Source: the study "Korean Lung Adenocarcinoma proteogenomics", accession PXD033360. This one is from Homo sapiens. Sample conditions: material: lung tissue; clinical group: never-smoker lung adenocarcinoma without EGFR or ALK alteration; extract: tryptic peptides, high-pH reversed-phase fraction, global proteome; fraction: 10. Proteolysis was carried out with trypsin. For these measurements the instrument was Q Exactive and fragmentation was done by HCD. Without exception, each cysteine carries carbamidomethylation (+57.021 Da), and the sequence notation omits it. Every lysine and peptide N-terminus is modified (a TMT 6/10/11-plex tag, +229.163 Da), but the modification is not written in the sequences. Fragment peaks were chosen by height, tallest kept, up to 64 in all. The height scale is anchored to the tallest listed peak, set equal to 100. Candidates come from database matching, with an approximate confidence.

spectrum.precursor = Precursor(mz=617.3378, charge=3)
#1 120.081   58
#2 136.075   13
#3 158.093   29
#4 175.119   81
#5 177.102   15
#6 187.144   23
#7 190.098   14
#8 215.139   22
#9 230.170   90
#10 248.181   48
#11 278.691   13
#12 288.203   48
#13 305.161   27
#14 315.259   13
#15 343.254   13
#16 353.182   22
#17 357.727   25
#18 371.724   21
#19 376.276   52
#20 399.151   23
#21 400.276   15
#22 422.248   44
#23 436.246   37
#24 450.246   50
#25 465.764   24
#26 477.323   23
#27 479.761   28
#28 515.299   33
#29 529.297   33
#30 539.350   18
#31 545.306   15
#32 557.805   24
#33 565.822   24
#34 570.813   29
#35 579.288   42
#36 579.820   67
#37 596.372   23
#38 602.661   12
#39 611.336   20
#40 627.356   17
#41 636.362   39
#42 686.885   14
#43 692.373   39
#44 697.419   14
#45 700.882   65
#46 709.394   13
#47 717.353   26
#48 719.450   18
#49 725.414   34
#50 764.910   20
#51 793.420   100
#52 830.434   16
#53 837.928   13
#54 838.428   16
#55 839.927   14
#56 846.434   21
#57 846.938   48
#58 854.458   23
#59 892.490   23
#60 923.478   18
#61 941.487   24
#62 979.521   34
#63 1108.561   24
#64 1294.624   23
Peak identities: y1 (175.12), y3 (450.25), y4 (579.29), y5 (692.37), y6 (793.42), y7 (892.49), y8 (979.52), y9 (1108.56), y11 (1294.62), b1 (343.25), b2 (400.28), b3^2 (278.69), b5^2 (371.72), b6^2 (436.25), b7^2 (479.76), b8^2 (529.30), b9^2 (579.82), b10^2 (636.36), b11^2 (700.88), b12^2 (764.91), y1-NH3 (158.09), y2-NH3 (305.16), y12-NH3^2 (717.35), b3-NH3 (539.35), b4-NH3 (596.37), b5-NH3 (725.41), b6-NH3 (854.46), b7-NH3 (941.49), b9-H2O^2 (570.81), b10-H2O^2 (627.36), a1 (315.26), prec-H2O^3 (611.34), internal-TL-CO (187.14), internal-TL (215.14), imm. F (120.08), tag ion (230.17)
First choice: LGRGEESVTLEQFR
Certainty: almost certain
Mods: only the fixed ones; Mass error: +1.0 ppm; Cleavages seen: 12 of 13; Organism: Homo sapiens